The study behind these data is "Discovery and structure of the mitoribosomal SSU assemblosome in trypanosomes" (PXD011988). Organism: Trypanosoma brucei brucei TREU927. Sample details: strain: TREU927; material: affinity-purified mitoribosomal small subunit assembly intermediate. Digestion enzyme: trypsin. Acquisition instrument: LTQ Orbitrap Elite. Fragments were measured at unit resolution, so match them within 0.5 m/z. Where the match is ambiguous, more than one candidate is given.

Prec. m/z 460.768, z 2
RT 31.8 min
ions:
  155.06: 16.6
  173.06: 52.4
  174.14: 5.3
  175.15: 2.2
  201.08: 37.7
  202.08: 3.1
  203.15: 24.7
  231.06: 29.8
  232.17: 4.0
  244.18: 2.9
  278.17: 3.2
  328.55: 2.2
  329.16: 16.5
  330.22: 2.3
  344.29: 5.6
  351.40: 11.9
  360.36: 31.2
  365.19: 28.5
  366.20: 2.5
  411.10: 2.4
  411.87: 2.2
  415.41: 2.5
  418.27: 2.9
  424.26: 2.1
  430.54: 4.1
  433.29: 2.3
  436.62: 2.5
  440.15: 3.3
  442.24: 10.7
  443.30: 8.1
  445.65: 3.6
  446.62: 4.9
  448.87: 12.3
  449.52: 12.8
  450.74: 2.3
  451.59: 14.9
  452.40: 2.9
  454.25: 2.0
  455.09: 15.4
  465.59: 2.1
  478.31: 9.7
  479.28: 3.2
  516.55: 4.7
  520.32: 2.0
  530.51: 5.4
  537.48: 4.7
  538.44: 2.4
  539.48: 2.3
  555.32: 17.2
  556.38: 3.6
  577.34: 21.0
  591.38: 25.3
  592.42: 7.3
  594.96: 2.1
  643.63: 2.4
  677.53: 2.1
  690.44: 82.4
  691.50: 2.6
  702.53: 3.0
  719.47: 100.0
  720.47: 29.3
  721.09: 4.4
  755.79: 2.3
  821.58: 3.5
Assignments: 173.06 is a(2), 201.08 is b(2), 278.17 is y(2), 329.16 is b(3), 351.40 is y(6)-H2O²⁺, 360.36 is y(6)²⁺, 365.19 is y(3), 366.20 is y(3) isotope, 424.26 is b(4)-H2O, 442.24 is b(4), 451.59 is precursor-H2O²⁺, 478.31 is y(4), 479.28 is y(4) isotope, 555.32 is b(5), 556.38 is b(5) isotope, 591.38 is y(5), 592.42 is y(5) isotope, 719.47 is y(6), 720.47 is y(6) isotope
Sequence: SIQLLSMK as its M+1 isotope (fair) or VMLGYLPK (speculative)
Observed mass: 919.521 Da (M+1 peak)